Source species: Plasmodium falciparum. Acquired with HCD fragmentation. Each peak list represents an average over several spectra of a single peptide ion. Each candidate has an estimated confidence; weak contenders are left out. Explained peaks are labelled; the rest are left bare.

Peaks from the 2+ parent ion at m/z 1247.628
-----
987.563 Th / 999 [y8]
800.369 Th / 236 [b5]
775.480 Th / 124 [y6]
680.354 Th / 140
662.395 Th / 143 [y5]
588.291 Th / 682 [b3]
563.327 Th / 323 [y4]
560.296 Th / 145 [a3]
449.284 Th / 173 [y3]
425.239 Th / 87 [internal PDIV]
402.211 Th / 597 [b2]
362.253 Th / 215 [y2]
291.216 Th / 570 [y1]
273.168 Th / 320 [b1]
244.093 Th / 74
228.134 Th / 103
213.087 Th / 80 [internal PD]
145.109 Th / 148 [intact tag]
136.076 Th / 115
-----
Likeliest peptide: [iTRAQ4plex]-QEWPDSWSSFIPDIVNSAK[iTRAQ4plex] [99%]
PTMs: an iTRAQ 4-plex tag on the N-terminus and an iTRAQ 4-plex tag on K19
Intensity explained: 92%
Backbone bonds with an ion: 11 of 18
Residues the ladder does not order: P4-D5, S6-I11, P12-D13